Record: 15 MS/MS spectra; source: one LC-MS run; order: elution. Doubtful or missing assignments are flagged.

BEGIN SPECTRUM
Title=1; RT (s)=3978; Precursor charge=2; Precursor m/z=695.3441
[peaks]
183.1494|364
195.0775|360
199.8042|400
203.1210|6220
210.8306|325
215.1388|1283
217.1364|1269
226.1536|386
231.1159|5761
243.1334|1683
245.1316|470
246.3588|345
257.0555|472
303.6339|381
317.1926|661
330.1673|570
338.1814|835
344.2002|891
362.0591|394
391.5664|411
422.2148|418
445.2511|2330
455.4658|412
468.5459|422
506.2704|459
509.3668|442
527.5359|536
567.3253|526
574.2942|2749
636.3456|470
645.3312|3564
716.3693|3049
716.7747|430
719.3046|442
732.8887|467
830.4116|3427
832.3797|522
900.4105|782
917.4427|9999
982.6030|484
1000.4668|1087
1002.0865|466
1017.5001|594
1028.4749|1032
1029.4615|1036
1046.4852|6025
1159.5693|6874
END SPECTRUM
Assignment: VMLESNAAEQAAR
Probability: 99%
Mods: none | Monoisotopic mass: 1388.6718 Da | Observed mass: 1388.674 Da
Ion assignments:
203.1210	a2
215.1388	int(LE-CO)
217.1364	int(ML-CO)
231.1159	b2
243.1334	int(LE)
245.1316	int(ML)
317.1926	y3
330.1673	int(LES)
344.2002	b3
445.2511	y4
574.2942	y5
645.3312	y6
716.3693	y7
830.4116	y8
900.4105	y9-NH3
917.4427	y9
1028.4749	y10-H2O
1029.4615	y10-NH3
1046.4852	y10
1159.5693	y11

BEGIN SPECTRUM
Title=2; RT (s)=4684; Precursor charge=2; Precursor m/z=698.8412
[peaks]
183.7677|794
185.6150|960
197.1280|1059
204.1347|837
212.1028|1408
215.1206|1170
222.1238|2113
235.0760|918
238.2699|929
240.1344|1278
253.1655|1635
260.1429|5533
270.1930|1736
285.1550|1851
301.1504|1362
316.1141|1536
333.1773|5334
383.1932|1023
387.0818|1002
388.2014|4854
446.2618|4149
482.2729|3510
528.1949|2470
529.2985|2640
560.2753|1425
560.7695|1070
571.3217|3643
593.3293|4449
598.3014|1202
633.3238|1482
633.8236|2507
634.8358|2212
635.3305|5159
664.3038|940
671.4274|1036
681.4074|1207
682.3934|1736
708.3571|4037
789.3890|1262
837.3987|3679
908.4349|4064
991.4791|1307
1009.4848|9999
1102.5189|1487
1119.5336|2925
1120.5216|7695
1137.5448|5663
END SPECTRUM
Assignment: MKQTAEDFLGEK
Probability: 99%
Mods: none | Monoisotopic mass: 1395.6704 Da | Observed mass: 1395.668 Da
Ion assignments:
260.1429	b2
301.1504	int(QTA)
316.1141	int(AED)
333.1773	y3
388.2014	b3
446.2618	y4
593.3293	y5
633.3238	y11^2
708.3571	y6
837.3987	y7
908.4349	y8
991.4791	y9-H2O
1009.4848	y9
1119.5336	y10-H2O
1120.5216	y10-NH3
1137.5448	y10

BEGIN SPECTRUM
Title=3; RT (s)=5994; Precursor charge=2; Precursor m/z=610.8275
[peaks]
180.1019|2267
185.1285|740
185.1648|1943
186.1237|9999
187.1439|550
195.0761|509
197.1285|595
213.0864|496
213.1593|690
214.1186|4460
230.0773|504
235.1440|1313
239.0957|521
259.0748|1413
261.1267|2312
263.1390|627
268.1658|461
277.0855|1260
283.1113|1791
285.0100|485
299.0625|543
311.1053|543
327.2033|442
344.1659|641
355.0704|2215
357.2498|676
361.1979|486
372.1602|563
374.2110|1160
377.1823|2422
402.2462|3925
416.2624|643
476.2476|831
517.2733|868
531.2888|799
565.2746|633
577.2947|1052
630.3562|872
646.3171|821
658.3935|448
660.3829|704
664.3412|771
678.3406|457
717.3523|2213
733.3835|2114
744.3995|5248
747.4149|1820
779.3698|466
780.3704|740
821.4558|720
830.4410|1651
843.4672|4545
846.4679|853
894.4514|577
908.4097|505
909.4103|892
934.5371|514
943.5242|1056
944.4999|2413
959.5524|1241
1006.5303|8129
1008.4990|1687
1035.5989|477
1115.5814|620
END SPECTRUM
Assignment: NVYVNLDGVAR selected as M+1
Probability: 90%
Mods: none | Monoisotopic mass: 1218.6357 Da | Observed mass: 1219.640 Da (M+1 peak)
Ion assignments:
186.1237	a2
214.1186	b2
235.1440	int(VY-CO)
263.1390	int(VY)
327.2033	int(VNL)
377.1823	b3
402.2462	y4
476.2476	b4
517.2733	y5
630.3562	y6
744.3995	y7
843.4672	y8
1006.5303	y9
Probable co-eluting peptide: EM(+15.99)ILADDIAGR (2+), giving b2 277.0855, y4 416.2624, y5 531.2888, y6 646.3171, y7 717.3523, y8 830.4410, y9 943.5242

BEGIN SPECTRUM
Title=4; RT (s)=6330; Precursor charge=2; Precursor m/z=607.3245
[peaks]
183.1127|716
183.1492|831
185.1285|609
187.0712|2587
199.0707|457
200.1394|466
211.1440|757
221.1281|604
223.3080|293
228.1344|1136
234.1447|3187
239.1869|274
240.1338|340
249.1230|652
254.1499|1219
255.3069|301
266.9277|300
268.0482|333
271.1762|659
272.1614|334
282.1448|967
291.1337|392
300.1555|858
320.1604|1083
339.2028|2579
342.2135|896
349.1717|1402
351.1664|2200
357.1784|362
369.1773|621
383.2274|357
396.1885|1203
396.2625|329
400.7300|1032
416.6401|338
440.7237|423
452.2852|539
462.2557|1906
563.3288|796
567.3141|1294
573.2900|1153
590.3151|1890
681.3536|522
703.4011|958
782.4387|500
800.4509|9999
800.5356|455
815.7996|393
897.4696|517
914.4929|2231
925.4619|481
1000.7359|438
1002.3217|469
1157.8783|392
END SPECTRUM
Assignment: EGLNPLQLDSK
Probability: 99%
Mods: none | Monoisotopic mass: 1212.6350 Da | Observed mass: 1212.634 Da
Ion assignments:
183.1492	int(PL-CO)
187.0712	b2
200.1394	int(LN-CO)
211.1440	int(PL)
228.1344	int(LN)
234.1447	y2
272.1614	a3
282.1448	b3-H2O
300.1555	b3
339.2028	int(PLQ)
349.1717	y3
357.1784	int(QLD)
396.1885	b4-H2O
400.7300	y7^2
452.2852	int(PLQL)
462.2557	y4
567.3141	int(PLQLD)
573.2900	y5-NH3
590.3151	y5
703.4011	y6
782.4387	y7-H2O
800.4509	y7
897.4696	y8-NH3
914.4929	y8

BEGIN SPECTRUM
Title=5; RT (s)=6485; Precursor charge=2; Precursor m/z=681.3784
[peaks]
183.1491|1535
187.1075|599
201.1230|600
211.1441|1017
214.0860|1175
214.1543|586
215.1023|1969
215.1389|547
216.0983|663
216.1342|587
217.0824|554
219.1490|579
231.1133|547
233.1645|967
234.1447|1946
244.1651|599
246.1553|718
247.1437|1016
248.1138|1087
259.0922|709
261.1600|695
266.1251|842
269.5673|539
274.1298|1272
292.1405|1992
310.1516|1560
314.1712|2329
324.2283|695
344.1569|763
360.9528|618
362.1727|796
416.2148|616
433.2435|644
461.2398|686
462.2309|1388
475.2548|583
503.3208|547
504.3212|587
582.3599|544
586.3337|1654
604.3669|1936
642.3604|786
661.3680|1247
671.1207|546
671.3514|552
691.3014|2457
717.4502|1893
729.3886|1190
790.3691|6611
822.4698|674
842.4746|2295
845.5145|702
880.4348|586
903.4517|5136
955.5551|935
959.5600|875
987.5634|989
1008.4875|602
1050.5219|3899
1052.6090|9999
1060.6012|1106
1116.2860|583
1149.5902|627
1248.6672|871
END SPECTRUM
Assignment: IGMTNQITGVISK
Probability: 90%
Mods: none | Monoisotopic mass: 1360.7384 Da | Observed mass: 1360.742 Da
Ion assignments:
216.1342	y2-H2O
234.1447	y2
503.3208	y5
604.3669	y6
717.4502	y7
845.5145	y8
959.5600	y9
1060.6012	y10
1248.6672	y12
Probable co-eluting peptide: VDVFIVNDSEAR (2+), giving b2 215.1023, y2 246.1553, b3 314.1712, b4 461.2398, y4 462.2309, y6 691.3014, y7 790.3691, y8 903.4517, y9 1050.5219, y10 1149.5902

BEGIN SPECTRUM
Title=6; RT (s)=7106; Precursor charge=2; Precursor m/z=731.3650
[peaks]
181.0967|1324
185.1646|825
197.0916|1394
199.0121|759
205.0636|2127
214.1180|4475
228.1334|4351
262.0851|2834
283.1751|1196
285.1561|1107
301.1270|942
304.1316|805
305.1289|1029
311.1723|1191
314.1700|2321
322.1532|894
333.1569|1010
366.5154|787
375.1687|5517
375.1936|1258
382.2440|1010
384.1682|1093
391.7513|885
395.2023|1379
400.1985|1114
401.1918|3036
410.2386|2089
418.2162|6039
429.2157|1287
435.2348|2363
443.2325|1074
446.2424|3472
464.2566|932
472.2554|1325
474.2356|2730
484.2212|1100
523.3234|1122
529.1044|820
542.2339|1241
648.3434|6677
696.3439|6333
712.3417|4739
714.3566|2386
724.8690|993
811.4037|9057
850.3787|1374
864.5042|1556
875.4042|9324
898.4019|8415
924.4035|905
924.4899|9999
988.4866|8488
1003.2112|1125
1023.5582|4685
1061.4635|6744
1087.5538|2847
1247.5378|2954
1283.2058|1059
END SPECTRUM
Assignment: LGGM(+15.99)VLYGIM(+15.99)GYR
Probability: 99%
Mods: oxidation on M4 and oxidation on M10 | Monoisotopic mass: 1460.7156 Da | Observed mass: 1460.715 Da
Ion assignments:
228.1334	b3
262.0851	int(GGM(+15.99))
304.1316	int(GM(+15.99)V)
311.1723	b4-CH4SO
375.1687	b4
395.2023	y3
410.2386	b5-CH4SO
446.2424	a5
474.2356	b5
523.3234	b6-CH4SO
542.2339	y4
648.3434	y6-CH4SO
712.3417	y6
811.4037	y7-CH4SO
875.4042	y7
924.4899	y8-CH4SO
988.4866	y8
1023.5582	y9-CH4SO
1087.5538	y9
Probable co-eluting peptide: VNWYSDGGFPYR (2+), giving b2 214.1180, b3 400.1985, y3 435.2348, y6 696.3439, y8 898.4019, y9 1061.4635, y10 1247.5378

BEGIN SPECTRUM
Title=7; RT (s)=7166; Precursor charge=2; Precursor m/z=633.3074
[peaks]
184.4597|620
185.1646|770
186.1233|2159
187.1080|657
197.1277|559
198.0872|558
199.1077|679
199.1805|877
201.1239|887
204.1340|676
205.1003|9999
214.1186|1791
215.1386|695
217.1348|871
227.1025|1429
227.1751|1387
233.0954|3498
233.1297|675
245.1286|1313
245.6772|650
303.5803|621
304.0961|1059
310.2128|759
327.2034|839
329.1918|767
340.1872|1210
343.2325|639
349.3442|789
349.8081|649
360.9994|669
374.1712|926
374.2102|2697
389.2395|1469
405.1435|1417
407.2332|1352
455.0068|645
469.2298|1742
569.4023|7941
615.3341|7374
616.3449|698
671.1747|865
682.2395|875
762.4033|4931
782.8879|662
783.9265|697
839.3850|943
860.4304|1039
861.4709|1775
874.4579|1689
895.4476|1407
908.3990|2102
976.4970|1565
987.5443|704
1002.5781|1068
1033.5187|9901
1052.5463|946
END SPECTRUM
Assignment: TMGDVFPELEK
Probability: 99%
Mods: none | Monoisotopic mass: 1264.6009 Da | Observed mass: 1264.600 Da
Ion assignments:
199.1077	int(PE-CO)
205.1003	a2
217.1348	int(FP-CO)
227.1025	int(PE)
233.0954	b2
245.1286	int(FP)
304.0961	int(MGD)
340.1872	int(PEL)
374.1712	int(FPE)
389.2395	y3
405.1435	b4
469.2298	int(PELE)
615.3341	y5
762.4033	y6
861.4709	y7
976.4970	y8
1033.5187	y9

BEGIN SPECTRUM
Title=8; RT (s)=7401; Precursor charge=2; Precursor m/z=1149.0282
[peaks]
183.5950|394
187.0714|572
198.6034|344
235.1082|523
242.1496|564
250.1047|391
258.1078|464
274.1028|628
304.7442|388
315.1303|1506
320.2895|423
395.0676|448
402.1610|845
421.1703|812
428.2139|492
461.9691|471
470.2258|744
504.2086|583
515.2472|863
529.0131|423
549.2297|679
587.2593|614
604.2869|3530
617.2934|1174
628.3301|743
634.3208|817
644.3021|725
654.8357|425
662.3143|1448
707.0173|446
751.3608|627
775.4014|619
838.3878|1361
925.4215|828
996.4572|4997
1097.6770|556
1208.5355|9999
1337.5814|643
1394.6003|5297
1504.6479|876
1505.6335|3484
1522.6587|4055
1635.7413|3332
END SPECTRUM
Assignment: FSGEQLIQGEPDASSFPSGGMR
Probability: 99%
Mods: none | Monoisotopic mass: 2296.0430 Da | Observed mass: 2296.042 Da
Ion assignments:
187.0714	int(GE)
235.1082	b2
242.1496	int(QL)
258.1078	int(EQ)
274.1028	int(SGE)
315.1303	int(GEQ)
402.1610	int(SGEQ)
421.1703	b4
428.2139	int(GEQL)
549.2297	b5
587.2593	y6-NH3
604.2869	y6
634.3208	a6
644.3021	b6-H2O
662.3143	b6
751.3608	y7
775.4014	b7
838.3878	y8
925.4215	y9
996.4572	y10
1208.5355	y12
1337.5814	y13
1394.6003	y14
1504.6479	y15-H2O
1505.6335	y15-NH3
1522.6587	y15
1635.7413	y16

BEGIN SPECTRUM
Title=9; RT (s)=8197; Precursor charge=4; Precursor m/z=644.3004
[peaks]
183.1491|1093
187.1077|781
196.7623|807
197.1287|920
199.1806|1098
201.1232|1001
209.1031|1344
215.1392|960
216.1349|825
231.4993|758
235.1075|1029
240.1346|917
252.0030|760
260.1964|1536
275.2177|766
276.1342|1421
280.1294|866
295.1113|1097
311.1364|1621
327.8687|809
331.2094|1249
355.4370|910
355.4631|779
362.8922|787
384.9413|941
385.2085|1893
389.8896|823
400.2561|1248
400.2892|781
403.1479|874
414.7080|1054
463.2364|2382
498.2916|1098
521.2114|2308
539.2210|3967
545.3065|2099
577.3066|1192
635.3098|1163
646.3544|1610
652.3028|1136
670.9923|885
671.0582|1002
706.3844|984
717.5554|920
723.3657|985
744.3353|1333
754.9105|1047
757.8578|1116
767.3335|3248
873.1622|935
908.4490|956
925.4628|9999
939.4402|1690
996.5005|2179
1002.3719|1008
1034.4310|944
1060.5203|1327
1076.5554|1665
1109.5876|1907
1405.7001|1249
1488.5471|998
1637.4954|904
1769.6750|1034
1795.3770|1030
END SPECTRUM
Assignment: HADNTIDFQEFM(+15.99)IAPHNAPSFR
Probability: 90%
Mods: oxidation on M12 | Monoisotopic mass: 2573.1758 Da | Observed mass: 2573.172 Da
Ion assignments:
209.1031	b2
414.7080	y7^2
463.2364	y8^2
521.2114	b5-H2O
539.2210	b5
577.3066	y5
652.3028	b6
757.8578	y13-H2O^2
767.3335	b7
908.4490	y8-NH3
925.4628	y8
996.5005	y9
1109.5876	y10

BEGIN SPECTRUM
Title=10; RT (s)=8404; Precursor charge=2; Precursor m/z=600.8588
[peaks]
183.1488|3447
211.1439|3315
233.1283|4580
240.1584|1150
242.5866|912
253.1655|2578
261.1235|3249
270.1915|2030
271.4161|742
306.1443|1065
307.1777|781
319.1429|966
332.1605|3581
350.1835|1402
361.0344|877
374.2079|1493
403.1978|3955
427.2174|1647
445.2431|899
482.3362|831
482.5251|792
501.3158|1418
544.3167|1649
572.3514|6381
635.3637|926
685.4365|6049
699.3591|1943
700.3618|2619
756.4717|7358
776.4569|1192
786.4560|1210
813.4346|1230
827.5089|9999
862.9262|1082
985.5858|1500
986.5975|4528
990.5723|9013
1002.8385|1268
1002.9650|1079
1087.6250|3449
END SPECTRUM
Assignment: IPYAAIAAAIAR
Probability: 99%
Mods: none | Monoisotopic mass: 1199.7026 Da | Observed mass: 1199.703 Da
Ion assignments:
183.1488	a2
211.1439	b2
233.1283	int(PY-CO)
261.1235	int(PY)
306.1443	int(YAA)
332.1605	int(PYA)
374.2079	b3
403.1978	int(PYAA)
445.2431	b4
501.3158	y5
544.3167	y11^2
572.3514	y6
685.4365	y7
756.4717	y8
827.5089	y9
990.5723	y10
1087.6250	y11

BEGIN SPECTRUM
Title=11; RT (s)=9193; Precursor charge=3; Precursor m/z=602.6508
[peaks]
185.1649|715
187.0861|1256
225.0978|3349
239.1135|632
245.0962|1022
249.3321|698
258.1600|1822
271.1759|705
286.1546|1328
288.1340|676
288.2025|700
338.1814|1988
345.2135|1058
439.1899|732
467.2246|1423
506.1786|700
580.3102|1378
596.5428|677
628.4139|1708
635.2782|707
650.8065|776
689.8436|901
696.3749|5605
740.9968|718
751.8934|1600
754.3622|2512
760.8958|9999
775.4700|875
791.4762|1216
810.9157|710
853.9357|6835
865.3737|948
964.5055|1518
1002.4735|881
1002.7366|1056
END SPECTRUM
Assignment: VWEWREEYGGLILR
Probability: 90%
Mods: none | Monoisotopic mass: 1804.9261 Da | Observed mass: 1804.931 Da
Ion assignments:
258.1600	a2
271.1759	y2-NH3
286.1546	b2
288.2025	y2
628.4139	y6
696.3749	y11^2
751.8934	y12-H2O^2
760.8958	y12^2
791.4762	y7
853.9357	y13^2

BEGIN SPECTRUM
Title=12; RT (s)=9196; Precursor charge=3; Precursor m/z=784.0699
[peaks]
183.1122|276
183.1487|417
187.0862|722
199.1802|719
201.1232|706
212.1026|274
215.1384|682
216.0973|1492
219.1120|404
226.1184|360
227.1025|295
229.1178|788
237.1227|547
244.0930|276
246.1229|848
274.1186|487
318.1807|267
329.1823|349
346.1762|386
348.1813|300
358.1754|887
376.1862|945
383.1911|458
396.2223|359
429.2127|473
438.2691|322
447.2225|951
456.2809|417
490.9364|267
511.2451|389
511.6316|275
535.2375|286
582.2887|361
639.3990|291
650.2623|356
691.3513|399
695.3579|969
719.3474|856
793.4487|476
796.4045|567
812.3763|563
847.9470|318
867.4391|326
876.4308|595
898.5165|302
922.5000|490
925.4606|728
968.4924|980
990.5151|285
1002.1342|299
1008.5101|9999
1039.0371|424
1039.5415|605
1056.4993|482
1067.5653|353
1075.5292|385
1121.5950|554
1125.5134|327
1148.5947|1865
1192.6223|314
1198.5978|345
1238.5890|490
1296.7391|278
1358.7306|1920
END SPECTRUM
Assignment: SWPGLDGAAHPLPEEYAALVTR
Probability: 90%
Mods: none | Monoisotopic mass: 2349.1753 Da | Observed mass: 2349.188 Da
Ion assignments:
246.1229	a2
274.1186	b2
847.9470	y16^2
922.5000	y8
990.5151	y19^2
1039.0371	y20^2
1039.5415	y20^2 13C
1148.5947	y10
1358.7306	y12
Probable co-eluting peptide: EVFAIPGSIFSGTSR (2+), giving b2 229.1178, b3 376.1862, b4 447.2225, y10 1008.5101, y11 1121.5950

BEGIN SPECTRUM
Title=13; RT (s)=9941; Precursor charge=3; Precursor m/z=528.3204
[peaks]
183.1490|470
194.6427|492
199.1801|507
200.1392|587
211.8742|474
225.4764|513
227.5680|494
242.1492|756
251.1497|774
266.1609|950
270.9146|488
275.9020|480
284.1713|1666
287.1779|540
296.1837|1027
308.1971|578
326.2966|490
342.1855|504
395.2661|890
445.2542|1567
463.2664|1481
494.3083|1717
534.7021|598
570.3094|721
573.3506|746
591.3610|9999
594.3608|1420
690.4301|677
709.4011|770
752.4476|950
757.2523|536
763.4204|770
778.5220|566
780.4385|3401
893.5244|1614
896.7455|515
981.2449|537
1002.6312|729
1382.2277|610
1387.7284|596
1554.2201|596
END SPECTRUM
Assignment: WPLLAAGALVPPLHK
Probability: 90%
Mods: none | Monoisotopic mass: 1581.9395 Da | Observed mass: 1581.939 Da
Ion assignments:
242.1492	int(GAL)
251.1497	int(LH)
266.1609	y2-H2O
284.1713	y2
296.1837	y5^2
308.1971	int(PPL)
395.2661	int(PLLA)
445.2542	int(PPLH)
494.3083	y4
591.3610	y5
690.4301	y6
709.4011	b7
752.4476	a8
780.4385	b8
893.5244	b9

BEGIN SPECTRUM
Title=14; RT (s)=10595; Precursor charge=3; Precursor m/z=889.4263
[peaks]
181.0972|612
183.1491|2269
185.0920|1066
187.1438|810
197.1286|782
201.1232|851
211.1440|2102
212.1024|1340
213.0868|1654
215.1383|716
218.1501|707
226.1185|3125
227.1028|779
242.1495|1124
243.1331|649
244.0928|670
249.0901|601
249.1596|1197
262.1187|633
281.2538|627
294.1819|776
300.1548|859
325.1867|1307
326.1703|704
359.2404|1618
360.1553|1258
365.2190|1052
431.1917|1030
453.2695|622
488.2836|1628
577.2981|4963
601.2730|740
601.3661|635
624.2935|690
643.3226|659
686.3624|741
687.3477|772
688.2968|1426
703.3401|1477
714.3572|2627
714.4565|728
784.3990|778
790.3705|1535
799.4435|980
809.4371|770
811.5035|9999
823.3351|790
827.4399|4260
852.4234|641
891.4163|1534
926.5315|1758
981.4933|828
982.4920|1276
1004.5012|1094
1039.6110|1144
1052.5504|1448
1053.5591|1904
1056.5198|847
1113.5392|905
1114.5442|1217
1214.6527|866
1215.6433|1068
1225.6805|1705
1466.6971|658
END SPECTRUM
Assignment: QTFTPQVM(+15.99)TDIGAFGGFFQPDFAK
Probability: 90%
Mods: oxidation on M8 | Monoisotopic mass: 2665.2523 Da | Observed mass: 2665.257 Da
Ion assignments:
201.1232	y2-NH3
212.1024	b2-H2O
213.0868	b2-NH3
218.1501	y2
242.1495	int(IGA)
262.1187	int(FGG)
325.1867	int(PQV)
360.1553	b3-NH3
365.2190	y3
431.1917	int(PDFA)
577.2981	y5
687.3477	y6-H2O
688.2968	int(PQVM(+15.99)TD)
703.3401	b6
784.3990	b7-H2O
852.4234	y7
981.4933	y8-H2O
1056.5198	y9
1113.5392	y10
1114.5442	y10 13C
Probable co-eluting peptide: IGFTSHALPQIM(+15.99)QGELDPLIEALR (3+), giving y3 359.2404, y4 488.2836, y5 601.3661, b6 643.3226, b7 714.3572, y6 714.4565, y7 811.5035, b8 827.4399, y8 926.5315, y9 1039.6110, b10 1052.5504, y11 1225.6805

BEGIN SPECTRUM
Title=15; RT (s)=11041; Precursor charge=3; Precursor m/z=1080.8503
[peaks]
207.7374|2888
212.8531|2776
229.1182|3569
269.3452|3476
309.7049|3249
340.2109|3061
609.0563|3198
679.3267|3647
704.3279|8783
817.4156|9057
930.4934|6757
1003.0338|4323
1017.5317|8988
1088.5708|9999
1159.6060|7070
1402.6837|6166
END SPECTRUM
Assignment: VGASDNLTSGESTFLVEMNEAASILNNATER
Probability: 60%
Close rivals: something unlisted - 40%
Observed mass: 3239.529 Da
Ion assignments:
229.1182	int(VE)
704.3279	y6
817.4156	y7
930.4934	y8
1017.5317	y9
1088.5708	y10
1159.6060	y11
1402.6837	y13

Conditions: This one is from Chlorobaculum tepidum TLS. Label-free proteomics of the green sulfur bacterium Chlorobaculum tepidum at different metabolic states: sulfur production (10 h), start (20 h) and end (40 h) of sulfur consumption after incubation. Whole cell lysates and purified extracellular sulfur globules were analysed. Sample conditions: material: whole cell lysate; time: 40 hours post incubation. Enzyme used for proteolysis: trypsin. Fragmentation = HCD.